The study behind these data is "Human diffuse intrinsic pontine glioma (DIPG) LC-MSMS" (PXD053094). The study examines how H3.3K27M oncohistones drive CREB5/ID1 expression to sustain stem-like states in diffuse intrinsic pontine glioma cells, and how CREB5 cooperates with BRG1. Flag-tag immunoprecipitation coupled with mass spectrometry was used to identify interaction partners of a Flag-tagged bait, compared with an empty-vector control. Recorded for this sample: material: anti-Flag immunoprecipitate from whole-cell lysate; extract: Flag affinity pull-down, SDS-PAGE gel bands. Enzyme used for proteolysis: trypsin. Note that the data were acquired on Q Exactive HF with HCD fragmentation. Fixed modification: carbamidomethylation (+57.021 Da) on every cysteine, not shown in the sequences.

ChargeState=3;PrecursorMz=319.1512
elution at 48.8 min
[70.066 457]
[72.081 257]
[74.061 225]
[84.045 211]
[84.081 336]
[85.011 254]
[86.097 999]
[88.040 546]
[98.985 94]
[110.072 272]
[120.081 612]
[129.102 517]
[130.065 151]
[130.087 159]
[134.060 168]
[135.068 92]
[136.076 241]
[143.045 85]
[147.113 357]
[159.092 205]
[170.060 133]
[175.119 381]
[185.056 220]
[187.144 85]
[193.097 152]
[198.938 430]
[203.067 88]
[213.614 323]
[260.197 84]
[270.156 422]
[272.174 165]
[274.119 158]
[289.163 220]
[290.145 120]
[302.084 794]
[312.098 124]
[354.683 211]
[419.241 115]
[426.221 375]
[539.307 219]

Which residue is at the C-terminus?
Arginine, i.e. R.

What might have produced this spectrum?
DDWLHNR (secure)

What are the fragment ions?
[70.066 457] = ?
[72.081 257] = ?
[74.061 225] = ?
[84.045 211] = ?
[84.081 336] = ?
[85.011 254] = ?
[86.097 999] = imm L/I
[88.040 546] = a1
[98.985 94] = ?
[110.072 272] = imm H
[120.081 612] = ?
[129.102 517] = ?
[130.065 151] = ?
[130.087 159] = ?
[134.060 168] = ?
[135.068 92] = ?
[136.076 241] = ?
[143.045 85] = ?
[147.113 357] = ?
[159.092 205] = imm W
[170.060 133] = ?
[175.119 381] = y1
[185.056 220] = ?
[187.144 85] = ?
[193.097 152] = ?
[198.938 430] = ?
[203.067 88] = a2
[213.614 323] = y3++
[260.197 84] = ?
[270.156 422] = y4++
[272.174 165] = ?
[274.119 158] = ?
[289.163 220] = y2
[290.145 120] = ?
[302.084 794] = ?
[312.098 124] = ?
[354.683 211] = y5-NH3++
[419.241 115] = ?
[426.221 375] = y3
[539.307 219] = y4

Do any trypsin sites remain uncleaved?
There are none.

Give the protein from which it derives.
CCAAT/enhancer-binding protein zeta (CEBPZ, Q03701), residues 1020 to 1026.

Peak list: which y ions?
y1, y2, y3 and y4.